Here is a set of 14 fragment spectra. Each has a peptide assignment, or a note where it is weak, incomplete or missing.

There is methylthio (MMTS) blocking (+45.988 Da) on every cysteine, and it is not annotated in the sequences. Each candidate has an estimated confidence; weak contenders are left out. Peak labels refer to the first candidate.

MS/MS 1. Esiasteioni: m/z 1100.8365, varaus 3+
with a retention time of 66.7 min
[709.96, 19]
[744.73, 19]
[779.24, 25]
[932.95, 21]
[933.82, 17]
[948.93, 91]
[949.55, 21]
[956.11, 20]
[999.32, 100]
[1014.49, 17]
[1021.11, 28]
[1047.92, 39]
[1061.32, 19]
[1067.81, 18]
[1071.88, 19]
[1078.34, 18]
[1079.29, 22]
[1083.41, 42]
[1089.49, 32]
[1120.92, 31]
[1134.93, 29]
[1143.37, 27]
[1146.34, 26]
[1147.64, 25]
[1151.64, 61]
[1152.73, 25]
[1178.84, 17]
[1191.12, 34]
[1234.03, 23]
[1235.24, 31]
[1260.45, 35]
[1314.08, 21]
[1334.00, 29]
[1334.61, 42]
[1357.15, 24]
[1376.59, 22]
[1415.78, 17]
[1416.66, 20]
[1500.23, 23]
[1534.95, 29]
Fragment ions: 999.32 (y8), 1146.34 (y9), 1260.45 (y10), 1120.92 (y18++), 1061.32 (b9), 1021.11 (b17++), 1078.34 (b18++), 1151.64 (b19++), 1314.08 (b22++), 1191.12 (b20-H2O++)
Sequence: ADNNFNKEQQN[+0.9840]AFYEILNM[+15.9949]PNLNEEQR - outside chance, 20%; or ADN[+0.9840]NFNKEQQNAFYEILNM[+15.9949]PNLNEEQR - outside chance, 20%; or ADNNFNKEQQ[+0.9840]NAFYEILNM[+15.9949]PNLNEEQR - outside chance, 10%; or ADNN[+0.9840]FNKEQQNAFYEILNM[+15.9949]PNLNEEQR - outside chance, 10%; or other - uncertain, 40%

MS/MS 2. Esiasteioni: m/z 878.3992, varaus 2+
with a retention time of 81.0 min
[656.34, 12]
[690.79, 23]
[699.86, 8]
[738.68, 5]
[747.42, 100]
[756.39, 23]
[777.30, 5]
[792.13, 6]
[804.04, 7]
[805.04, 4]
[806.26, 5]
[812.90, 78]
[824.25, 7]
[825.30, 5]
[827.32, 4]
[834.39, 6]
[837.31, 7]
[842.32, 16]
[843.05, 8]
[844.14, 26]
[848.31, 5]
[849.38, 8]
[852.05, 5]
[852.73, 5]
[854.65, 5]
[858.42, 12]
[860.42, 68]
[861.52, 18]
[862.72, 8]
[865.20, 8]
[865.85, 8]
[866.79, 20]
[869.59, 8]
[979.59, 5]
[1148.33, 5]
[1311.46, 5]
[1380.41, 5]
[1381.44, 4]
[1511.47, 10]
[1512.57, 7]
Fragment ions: 865.20 (y7), 979.59 (y8), 777.30 (b6), 1148.33 (b9), 1311.46 (b10), 1511.47 (b12), 848.31 (y7-NH3), 1380.41 (b11-H2O), 869.59 (precursor-H2O++), 1512.57 (b12 13C)
Sequence: QEIECQNQEYSLLL - probable, 90%
PTMs: only the fixed ones | Precursor mass error: -1.0 ppm | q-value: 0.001 | Cleavage: one end was not made by the enzyme

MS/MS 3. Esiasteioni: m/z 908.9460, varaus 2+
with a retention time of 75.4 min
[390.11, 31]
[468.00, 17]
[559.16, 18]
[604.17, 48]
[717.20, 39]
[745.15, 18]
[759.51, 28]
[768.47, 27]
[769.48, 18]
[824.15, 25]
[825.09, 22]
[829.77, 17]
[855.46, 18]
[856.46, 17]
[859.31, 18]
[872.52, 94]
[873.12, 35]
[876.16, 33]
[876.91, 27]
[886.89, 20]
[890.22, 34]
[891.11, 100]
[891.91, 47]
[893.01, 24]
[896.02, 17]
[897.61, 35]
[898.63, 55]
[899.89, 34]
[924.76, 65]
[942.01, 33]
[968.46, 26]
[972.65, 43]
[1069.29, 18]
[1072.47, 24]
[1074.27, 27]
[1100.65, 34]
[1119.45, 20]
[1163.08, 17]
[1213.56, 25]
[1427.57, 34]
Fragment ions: 390.11 (y3), 604.17 (y5), 717.20 (y6), 1072.47 (y9), 824.15 (y14++), 559.16 (b6), 745.15 (b7), 873.12 (b8), 1100.65 (b10), 1213.56 (b11), 1427.57 (b13), 855.46 (b8-H2O), 899.89 (precursor-H2O++)
Sequence: GLSDGEWQQVLN[+0.9840]VWGK - probable, 85%; or other - outside chance, 15%
PTMs: deamidation on N12 | Precursor mass error: -0.9 ppm | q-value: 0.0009

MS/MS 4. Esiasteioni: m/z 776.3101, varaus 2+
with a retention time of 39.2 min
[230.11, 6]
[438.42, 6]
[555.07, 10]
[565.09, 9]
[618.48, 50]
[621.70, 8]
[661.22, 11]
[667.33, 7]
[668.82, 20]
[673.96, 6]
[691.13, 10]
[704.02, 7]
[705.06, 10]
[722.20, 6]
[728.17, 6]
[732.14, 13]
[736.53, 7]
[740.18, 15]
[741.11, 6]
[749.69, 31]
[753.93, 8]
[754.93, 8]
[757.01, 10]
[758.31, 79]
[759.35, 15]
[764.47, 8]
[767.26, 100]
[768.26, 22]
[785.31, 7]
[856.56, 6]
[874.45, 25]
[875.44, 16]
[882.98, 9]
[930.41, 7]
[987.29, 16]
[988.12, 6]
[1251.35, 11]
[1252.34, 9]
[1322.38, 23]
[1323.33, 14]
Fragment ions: 555.07 (y5), 930.41 (y8), 987.29 (y9), 1251.35 (y11), 1322.38 (y12), 565.09 (b5), 785.31 (b7), 988.12 (y9 13C), 1252.34 (y11 13C), 1323.33 (y12 13C)
Sequence: TQACN[+0.9840]GYPDSGYTK - probable, 85%; or other - outside chance, 15%
PTMs: deamidation on N5 | Precursor mass error: +2.5 ppm | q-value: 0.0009

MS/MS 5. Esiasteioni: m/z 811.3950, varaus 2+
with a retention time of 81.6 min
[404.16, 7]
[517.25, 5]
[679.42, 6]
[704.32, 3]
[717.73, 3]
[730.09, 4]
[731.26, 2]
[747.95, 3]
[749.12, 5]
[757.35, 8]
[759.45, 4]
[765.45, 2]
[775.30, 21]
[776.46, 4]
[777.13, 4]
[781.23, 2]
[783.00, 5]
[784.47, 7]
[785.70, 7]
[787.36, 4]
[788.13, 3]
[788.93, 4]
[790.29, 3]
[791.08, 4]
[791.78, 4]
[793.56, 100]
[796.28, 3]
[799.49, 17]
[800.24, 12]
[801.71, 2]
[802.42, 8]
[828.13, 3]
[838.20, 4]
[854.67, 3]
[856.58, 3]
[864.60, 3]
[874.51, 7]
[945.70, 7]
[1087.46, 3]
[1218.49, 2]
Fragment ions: 404.16 (y4), 517.25 (y5), 759.45 (y7), 874.51 (y8), 945.70 (y9), 704.32 (y13++), 1218.49 (b11), 856.58 (y8-H2O), 1087.46 (b10-H2O), 802.42 (precursor-H2O++)
Sequence: TIAECLADELIN[+0.9840]AAK - favoured, 80%; or other - outside chance, 20%

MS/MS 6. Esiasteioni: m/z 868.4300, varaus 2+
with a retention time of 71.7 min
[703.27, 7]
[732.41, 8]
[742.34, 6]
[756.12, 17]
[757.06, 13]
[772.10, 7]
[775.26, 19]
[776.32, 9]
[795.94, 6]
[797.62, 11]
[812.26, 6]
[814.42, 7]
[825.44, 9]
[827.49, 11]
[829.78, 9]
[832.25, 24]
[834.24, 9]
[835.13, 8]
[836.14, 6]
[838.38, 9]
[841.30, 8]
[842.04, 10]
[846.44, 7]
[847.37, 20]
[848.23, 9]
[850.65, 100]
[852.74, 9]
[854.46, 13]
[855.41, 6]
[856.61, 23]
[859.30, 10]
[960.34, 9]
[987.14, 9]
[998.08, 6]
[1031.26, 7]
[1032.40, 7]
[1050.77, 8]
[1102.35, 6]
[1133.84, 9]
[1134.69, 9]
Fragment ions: 732.41 (y7), 847.37 (y8), 960.34 (y9), 775.26 (b7), 776.32 (b7 13C), 848.23 (y8 13C)
Sequence: FEDALQALDSDVANVK selected as M+1 - favoured, 65%; or other - outside chance, 35%

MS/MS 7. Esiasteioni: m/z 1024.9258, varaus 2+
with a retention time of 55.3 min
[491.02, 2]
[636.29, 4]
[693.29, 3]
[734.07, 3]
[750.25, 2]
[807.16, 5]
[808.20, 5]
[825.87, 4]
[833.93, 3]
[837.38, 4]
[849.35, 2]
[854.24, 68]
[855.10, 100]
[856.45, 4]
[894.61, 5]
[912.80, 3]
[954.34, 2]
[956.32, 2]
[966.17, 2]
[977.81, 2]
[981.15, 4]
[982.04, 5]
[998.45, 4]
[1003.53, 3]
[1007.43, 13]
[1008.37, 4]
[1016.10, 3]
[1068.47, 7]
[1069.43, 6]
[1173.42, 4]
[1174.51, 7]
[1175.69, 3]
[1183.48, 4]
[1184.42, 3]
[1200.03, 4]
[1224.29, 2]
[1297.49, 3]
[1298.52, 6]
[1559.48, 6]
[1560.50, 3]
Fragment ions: 636.29 (y6), 693.29 (y7), 750.25 (y8), 954.34 (y10), 1068.47 (y12), 1183.48 (y13), 1297.49 (y15), 837.38 (y19++), 491.02 (b6), 849.35 (b11-NH3), 1069.43 (y12 13C), 1184.42 (y13 13C)
Sequence: GGFGGN[+0.9840]GGFGGN[+0.9840]GGFGGGPSYGGR - favoured, 70%; or other - outside chance, 30%

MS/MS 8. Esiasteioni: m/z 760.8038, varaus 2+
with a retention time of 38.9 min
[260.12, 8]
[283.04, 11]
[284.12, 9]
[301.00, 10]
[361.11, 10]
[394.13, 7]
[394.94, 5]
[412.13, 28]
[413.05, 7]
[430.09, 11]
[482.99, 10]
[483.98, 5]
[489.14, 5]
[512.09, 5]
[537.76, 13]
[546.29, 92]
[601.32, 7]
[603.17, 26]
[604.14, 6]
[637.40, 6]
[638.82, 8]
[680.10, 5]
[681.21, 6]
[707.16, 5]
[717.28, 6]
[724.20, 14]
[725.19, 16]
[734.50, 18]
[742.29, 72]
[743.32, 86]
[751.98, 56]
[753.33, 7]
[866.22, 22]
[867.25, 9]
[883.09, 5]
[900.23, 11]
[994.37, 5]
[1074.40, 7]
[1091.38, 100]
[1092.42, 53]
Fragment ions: 361.11 (y2), 489.14 (y3), 546.29 (y4), 603.17 (y5), 866.22 (y7), 994.37 (y8), 1091.38 (y9), 638.82 (y11++), 430.09 (b4), 1074.40 (y9-NH3), 412.13 (b4-H2O), 900.23 (b8-H2O), 751.98 (precursor-H2O++), 604.14 (y5 13C), 867.25 (y7 13C), 1092.42 (y9 13C)
Sequence: EN[+0.9840]GQPQNCGGQWR - probable, 90%; or ENGQ[+0.9840]PQNCGGQWR - outside chance, 5%
PTMs: deamidation on N2 | Precursor mass error: -0.1 ppm | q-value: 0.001

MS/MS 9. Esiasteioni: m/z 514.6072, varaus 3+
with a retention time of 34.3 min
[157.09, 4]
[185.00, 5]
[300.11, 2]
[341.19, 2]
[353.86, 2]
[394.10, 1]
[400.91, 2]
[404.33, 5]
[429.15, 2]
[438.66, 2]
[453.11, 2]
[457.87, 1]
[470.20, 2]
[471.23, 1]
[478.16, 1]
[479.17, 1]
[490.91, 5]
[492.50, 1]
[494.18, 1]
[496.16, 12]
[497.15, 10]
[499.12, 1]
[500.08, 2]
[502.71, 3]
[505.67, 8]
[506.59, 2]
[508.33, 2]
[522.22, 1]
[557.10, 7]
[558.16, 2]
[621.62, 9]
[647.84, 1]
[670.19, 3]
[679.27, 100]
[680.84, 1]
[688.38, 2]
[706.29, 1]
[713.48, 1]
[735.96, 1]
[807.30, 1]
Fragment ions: 404.33 (y8++), 621.62 (y12++), 679.27 (y13++), 185.00 (b2), 429.15 (b4), 157.09 (a2)
Sequence: ALDESM[+15.9949]AAVKPPAKP selected as M+1 - favoured, 80%; or other - outside chance, 20%

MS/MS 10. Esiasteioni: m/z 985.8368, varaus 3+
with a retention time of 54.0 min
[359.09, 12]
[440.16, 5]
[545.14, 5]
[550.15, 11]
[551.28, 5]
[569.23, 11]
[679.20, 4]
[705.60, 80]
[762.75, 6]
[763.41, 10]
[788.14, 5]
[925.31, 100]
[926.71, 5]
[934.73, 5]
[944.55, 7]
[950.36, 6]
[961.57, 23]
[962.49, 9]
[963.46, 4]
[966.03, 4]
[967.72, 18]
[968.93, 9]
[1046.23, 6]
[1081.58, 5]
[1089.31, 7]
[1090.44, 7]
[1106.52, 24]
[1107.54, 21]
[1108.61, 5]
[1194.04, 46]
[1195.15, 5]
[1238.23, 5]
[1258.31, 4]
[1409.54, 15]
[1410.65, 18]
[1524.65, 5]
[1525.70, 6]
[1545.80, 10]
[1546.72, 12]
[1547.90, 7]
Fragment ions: 359.09 (y3), 545.14 (y5), 1410.65 (y13), 705.60 (y13++), 1525.70 (y14), 763.41 (y14++), 925.31 (y17++), 1046.23 (y19++), 1081.58 (y20++), 1194.04 (y22++), 1258.31 (y23++), 569.23 (b5), 1106.52 (b10), 1545.80 (b14), 961.57 (b9-NH3), 962.49 (b9-NH3 13C), 1107.54 (b10 13C)
Sequence: LNVNQPQAIQPQVDPPVQ[+0.9840]TVNEGEPSR - outside chance, 35%; or LNVNQPQAIQPQVDPPVQTVNEGEPSR selected as M+1 - outside chance, 25%; or LNVNQPQAIQPQVDPPVQTVN[+0.9840]EGEPSR - outside chance, 10%; or LNVNQPQAIQ[+0.9840]PQVDPPVQTVNEGEPSR - outside chance, 10%; or other - outside chance, 20%

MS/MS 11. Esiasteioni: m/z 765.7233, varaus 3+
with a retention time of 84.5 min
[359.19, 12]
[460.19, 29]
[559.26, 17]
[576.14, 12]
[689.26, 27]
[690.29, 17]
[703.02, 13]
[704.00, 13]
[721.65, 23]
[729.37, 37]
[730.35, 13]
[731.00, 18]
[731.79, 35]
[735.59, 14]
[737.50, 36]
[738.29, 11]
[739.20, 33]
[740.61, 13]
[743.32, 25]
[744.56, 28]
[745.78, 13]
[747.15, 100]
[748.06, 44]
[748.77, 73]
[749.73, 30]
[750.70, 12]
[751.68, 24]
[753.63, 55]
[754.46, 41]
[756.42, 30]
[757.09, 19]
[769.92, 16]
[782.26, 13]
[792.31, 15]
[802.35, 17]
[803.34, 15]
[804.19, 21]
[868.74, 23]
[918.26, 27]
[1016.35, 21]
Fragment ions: 359.19 (y3), 460.19 (y4), 559.26 (y5), 1016.35 (y9), 747.15 (y13++), 689.26 (b6), 802.35 (b7), 804.19 (b14++), 868.74 (b15++), 918.26 (b16++)
Sequence: LIEAYVIQCQAEAQEVTIAR selected as M+1 - probable, 85%; or other - outside chance, 15%
PTMs: only the fixed ones | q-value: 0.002

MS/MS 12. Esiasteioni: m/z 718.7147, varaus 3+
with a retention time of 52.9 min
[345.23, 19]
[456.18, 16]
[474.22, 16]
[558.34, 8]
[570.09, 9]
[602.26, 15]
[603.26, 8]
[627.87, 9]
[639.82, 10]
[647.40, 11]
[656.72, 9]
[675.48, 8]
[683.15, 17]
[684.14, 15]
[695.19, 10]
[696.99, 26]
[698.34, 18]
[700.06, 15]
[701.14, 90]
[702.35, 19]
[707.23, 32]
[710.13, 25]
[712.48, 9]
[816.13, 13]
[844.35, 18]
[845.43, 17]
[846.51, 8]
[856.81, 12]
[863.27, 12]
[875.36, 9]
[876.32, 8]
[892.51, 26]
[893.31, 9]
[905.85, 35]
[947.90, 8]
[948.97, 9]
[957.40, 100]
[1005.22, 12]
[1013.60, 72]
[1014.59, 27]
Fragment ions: 345.23 (y3), 474.22 (y4), 602.26 (y5), 844.35 (y7), 957.40 (y8), 558.34 (y10++), 639.82 (y11++), 856.81 (y15++), 892.51 (y16++), 1013.60 (y18++), 905.85 (b16++), 456.18 (y4-H2O), 698.34 (y6-NH3), 603.26 (y5 13C)
Sequence: KLEAGN[+0.9840]VYYSALEIKEPTK - favoured, 75%; or other - outside chance, 25%

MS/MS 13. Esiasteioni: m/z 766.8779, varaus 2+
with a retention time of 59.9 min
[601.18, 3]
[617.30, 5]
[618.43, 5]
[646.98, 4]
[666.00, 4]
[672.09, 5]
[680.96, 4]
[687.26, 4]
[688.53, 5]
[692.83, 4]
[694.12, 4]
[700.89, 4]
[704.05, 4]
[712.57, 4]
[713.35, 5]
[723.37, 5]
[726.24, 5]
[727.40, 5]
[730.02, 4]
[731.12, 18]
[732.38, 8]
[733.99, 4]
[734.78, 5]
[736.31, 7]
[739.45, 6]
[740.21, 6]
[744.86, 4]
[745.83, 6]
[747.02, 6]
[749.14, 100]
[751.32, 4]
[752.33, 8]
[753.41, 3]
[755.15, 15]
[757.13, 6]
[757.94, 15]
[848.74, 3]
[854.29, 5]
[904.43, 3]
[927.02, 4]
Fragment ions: none
Sequence: GVYVLM[+15.9949]TGLDYER selected as M+1 - outside chance, 25%; or SDIVDSLDEDRLR - outside chance, 15%; or other - uncertain, 60%

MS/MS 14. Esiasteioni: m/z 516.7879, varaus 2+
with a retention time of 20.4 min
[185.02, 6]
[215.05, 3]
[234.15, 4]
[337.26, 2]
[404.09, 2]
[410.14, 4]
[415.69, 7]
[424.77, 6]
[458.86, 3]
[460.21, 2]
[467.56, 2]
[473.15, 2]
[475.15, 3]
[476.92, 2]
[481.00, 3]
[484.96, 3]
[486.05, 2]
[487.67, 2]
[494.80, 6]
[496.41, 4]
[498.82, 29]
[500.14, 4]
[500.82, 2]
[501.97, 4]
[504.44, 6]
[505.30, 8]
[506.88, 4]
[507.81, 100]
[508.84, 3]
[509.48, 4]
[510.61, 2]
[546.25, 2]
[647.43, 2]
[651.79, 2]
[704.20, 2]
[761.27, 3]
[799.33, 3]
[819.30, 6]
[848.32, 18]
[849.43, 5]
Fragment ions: 234.15 (y2), 404.09 (y4), 475.15 (y5), 546.25 (y6), 704.20 (y8), 761.27 (y9), 848.32 (y10), 424.77 (y10++), 185.02 (b2), 799.33 (b10), 507.81 (precursor-H2O++), 849.43 (y10 13C)
Sequence: LASGGTAAAVSK - secure, 99%
PTMs: none | Precursor mass error: +0.1 ppm | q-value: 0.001 | Cleavage: one end was not made by the enzyme

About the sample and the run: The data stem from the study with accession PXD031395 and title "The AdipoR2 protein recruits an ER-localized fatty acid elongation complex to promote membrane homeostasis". The study's record names Caenorhabditis elegans and Homo sapiens. The sample: material: whole worms; genotype: HA::PAQR-2 (endogenous tag); extract: anti-HA immunoprecipitate; method: Orbitrap Fusion, CID ion trap. Digestion protease: trypsin. Fragmented by CID. Expect fragment mass errors of up to 0.5 m/z.